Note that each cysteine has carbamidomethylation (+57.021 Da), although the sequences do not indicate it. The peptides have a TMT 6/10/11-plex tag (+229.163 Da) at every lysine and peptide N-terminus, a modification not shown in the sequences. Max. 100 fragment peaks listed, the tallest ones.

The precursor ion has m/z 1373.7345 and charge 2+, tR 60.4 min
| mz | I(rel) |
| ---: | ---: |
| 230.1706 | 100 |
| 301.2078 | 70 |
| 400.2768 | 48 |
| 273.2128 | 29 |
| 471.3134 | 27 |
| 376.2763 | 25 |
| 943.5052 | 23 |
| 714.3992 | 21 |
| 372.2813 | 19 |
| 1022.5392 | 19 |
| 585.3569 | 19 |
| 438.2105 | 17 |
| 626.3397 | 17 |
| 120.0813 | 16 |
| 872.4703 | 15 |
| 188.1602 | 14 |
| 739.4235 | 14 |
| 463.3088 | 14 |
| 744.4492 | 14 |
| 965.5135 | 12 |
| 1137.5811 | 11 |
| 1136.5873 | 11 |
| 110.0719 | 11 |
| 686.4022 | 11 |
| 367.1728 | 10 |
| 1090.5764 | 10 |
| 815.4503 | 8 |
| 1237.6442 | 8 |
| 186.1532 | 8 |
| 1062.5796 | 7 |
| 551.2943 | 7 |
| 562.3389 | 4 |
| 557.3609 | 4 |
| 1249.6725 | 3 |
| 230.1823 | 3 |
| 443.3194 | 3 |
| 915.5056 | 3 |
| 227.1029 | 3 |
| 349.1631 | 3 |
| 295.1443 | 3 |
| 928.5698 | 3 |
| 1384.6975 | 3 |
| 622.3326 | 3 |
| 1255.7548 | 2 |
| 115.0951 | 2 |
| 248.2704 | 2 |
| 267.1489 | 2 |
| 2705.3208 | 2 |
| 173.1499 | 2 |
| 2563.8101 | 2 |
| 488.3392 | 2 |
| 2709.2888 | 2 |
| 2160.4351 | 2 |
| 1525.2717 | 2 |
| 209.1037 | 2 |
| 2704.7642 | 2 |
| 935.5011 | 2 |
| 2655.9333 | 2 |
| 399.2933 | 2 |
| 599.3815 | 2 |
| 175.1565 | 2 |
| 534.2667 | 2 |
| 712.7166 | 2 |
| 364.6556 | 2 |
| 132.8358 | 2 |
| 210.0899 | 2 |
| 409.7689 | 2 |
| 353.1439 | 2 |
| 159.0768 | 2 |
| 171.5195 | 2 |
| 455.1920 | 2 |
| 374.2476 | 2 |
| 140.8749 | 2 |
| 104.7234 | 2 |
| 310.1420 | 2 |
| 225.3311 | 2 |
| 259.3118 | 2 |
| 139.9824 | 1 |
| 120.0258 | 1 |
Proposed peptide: AVANETGAFFFLINGPEIM(+31.99)SK
How sure: very likely, 90%
PTMs: dioxidation on M19
Monoisotopic mass: 2745.4453 Da
Intensity explained: 78%
Protein: Transitional endoplasmic reticulum ATPase (Vcp, Q01853)
Organism: Mus musculus
Observed mass: 2745.454 Da
Fragment annotation: y1 (376.2763), y2 (463.3088), y3 (626.3397), y4 (739.4235), y6 (965.5135), y7 (1022.5392), y8 (1136.5873), y9 (1249.6725), b1 (301.2078), b2 (400.2768), b3 (471.3134), b4 (585.3569), b5 (714.3992), b6 (815.4503), b7 (872.4703), b8 (943.5052), b9 (1090.5764), b10 (1237.6442), a1 (273.2128), a2 (372.2813), a3 (443.3194), a4 (557.3609), a5 (686.4022), a8 (915.5056), a9 (1062.5796), internal TG (159.0768), internal PE (227.1029), internal FF-CO (267.1489), internal FF (295.1443), internal FLI (374.2476), F immonium (120.0813), whole tag (230.1706), y8 13C (1137.5811)

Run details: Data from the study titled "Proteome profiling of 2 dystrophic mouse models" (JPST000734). The sample derives from Mus musculus. The sample: strain: C57BL/6 background; material: tibialis anterior muscle; health: mixed: healthy and Duchenne muscular dystrophy models; time: 16 weeks of age; multiplexed genotypes: wild type, mdx, mdx52 (3 mice each); fraction: IEF fraction 52. The proteins underwent trypsin digestion. MS instrument: Q Exactive | fragmentation: HCD.